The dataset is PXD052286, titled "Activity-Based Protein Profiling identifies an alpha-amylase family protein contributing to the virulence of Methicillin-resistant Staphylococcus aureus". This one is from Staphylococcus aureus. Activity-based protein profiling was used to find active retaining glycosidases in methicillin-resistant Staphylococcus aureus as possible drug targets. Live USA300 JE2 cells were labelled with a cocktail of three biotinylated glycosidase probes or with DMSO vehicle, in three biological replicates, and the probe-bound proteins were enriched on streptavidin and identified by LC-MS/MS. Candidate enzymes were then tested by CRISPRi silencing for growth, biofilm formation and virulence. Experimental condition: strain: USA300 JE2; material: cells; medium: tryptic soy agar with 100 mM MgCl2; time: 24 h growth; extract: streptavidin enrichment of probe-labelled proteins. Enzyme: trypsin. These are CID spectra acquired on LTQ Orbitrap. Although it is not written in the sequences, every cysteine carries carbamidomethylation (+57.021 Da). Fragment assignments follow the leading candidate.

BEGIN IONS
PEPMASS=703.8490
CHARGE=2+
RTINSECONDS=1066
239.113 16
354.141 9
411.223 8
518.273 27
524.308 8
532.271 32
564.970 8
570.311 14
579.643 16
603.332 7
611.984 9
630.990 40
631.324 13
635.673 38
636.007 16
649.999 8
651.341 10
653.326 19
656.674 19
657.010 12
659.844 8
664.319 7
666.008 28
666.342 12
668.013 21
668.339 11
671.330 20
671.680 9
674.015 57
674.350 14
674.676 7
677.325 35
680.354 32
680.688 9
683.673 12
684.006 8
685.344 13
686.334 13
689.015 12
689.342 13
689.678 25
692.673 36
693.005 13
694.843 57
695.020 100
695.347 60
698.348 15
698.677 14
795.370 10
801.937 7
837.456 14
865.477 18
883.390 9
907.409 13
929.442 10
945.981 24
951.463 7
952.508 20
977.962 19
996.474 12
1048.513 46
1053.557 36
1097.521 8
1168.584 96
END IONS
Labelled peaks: 239.113 (b2) | 354.141 (b3) | 411.223 (y3) | 518.273 (y10-H2O++) | 524.308 (y4) | 653.326 (y12++) | 694.843 (precursor-H2O++) | 695.347 (precursor-H2O++ M+1) | 865.477 (y8) | 883.390 (b9) | 952.508 (y9) | 996.474 (b10) | 1053.557 (y10) | 1097.521 (b11) | 1168.584 (y11)
Proposed sequence: THDTSGNGLLTYK [near certain]
Theoretical neutral mass: 1405.6838 Da
Explained intensity: 30%
Source protein: Pyruvate carboxylase (pycA, A0A0H3JRU9)
Protein's organism: Staphylococcus aureus
Order not shown by the fragments: G6-L9, Y12-K13